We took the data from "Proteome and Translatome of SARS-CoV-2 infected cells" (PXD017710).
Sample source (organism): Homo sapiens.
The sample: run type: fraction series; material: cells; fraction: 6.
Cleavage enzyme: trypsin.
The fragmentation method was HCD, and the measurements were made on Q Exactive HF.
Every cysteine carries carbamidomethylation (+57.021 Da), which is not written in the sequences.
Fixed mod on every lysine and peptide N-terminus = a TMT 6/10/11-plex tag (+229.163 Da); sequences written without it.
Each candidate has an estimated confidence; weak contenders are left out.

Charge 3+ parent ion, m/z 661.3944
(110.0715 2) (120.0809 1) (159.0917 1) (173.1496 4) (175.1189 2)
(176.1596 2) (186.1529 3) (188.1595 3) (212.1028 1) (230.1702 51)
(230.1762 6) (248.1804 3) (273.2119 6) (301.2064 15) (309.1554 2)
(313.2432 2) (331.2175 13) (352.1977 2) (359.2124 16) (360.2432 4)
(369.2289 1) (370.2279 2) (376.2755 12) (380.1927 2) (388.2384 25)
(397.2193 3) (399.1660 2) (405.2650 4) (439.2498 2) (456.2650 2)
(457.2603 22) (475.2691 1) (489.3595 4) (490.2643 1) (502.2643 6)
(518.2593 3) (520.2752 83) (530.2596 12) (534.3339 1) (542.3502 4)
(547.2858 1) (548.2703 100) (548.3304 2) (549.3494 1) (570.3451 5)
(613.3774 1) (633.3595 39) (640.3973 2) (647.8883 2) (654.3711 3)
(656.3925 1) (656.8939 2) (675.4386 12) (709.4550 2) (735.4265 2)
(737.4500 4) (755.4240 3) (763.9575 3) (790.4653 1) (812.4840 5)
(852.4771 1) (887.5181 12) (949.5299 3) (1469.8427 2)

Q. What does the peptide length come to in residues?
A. Number of residues: 11.

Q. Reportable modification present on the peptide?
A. No, nothing to report.

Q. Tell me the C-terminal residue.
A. K = lysine.

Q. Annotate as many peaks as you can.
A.
| m/z | ion |
|---|---|
| 376.28 | y(1) +K |
| 489.36 | y(2) +L |
| 675.44 | y(3) +W |
| 790.47 | y(4) +D |
| 887.52 | y(5) +P |
| 763.96 | y(9)²⁺ |
| 812.48 | y(10)²⁺ +P |
| 359.21 | b(1) +E |
| 456.27 | b(2) +P |
| 548.33 | b(6)²⁺ |
| 654.37 | b(8)²⁺ +PD |
| 331.22 | a(1) |
| 159.09 | immonium W |
| 230.17 | cleaved tag |

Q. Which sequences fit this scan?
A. EPPNAKPDWLK
Posterior probability: 0.99

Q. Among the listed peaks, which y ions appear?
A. y1, y2, y3, y4, y5, y9 and y10.

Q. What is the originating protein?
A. NADH dehydrogenase [ubiquinone] 1 subunit C1, mitochondrial (NDUFC1, O43677), residues 33 to 43.